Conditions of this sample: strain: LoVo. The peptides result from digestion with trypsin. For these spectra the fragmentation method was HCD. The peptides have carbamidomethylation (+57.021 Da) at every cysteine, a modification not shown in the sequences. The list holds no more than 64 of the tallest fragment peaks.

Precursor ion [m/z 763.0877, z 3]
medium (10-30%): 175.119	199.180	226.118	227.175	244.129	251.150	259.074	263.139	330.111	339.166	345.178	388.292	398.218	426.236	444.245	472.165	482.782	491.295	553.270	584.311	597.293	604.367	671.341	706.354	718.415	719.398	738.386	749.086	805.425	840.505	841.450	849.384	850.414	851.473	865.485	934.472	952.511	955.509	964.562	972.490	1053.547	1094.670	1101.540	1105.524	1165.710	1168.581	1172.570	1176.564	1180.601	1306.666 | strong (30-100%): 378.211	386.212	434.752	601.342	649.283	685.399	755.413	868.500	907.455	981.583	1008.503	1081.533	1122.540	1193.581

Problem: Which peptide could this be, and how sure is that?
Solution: (carb)-RIENAKILIANTGMDTDKIK 95%

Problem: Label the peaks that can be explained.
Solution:
ion	m/z
int. IL-CO	199.180
int. IL	227.175
int. DK	244.129
int. TDK	345.178
b6²⁺	378.211
y3	388.292
b7-NH3²⁺	426.236
b7²⁺	434.752
b8-NH3²⁺	482.782
b8²⁺	491.295
y11²⁺	597.293
y5	604.367
y6	719.398
b6-NH3	738.386
b6	755.413
a7	840.505
b7-NH3	851.473
b7	868.500
y8	907.455
b8-NH3	964.562
b8	981.583
y9	1008.503
b9	1094.670
y10-NH3	1105.524
y10	1122.540
b10	1165.710
y11-NH3	1176.564
y11	1193.581
y12	1306.666

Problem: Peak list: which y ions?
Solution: y3, y5, y6, y8, y9, y10, y11 and y12.